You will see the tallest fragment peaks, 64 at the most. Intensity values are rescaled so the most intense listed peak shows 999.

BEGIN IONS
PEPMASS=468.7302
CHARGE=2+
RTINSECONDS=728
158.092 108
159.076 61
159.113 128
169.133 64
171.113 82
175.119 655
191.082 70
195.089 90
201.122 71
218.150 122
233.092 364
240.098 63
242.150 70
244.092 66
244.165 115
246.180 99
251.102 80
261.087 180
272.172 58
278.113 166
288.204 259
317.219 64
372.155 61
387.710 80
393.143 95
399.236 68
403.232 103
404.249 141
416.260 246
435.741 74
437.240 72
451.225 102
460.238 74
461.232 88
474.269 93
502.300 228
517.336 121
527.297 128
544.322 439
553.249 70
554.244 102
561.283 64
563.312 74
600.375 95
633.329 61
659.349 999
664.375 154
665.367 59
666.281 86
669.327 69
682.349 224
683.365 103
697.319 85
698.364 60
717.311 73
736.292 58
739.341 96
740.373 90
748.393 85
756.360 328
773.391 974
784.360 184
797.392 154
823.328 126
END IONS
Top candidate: YNDQQLR (99%)
Modified residues: none | Formula: C39H61N13O14 | Theoretical neutral mass: 935.4461 Da | Intensity explained: 50% | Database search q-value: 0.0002 | Measured neutral mass: 935.446 Da | Order not fixed by the main ion series: none
Fragment ions:
y1	175.119
y2	288.204
y3	416.260
y4	544.322
y5	659.349
y6	773.391
b2	278.113
b3	393.143
y1-NH3	158.092
y3-NH3	399.236
y4-NH3	527.297
y6-NH3	756.360
b2-NH3	261.087
int(QL)	242.150
int(DQ)	244.092
int(DQQ)	372.155

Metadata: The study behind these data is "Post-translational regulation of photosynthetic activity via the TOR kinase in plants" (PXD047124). The sample was taken from Nicotiana benthamiana. Conditions of this sample: material: leaf; treatment: biotin labelling; time: 30 min; extract: streptavidin enrichment of biotinylated proteins. The digesting enzyme was trypsin. Fragmentation was carried out by HCD, with Q Exactive as the instrument.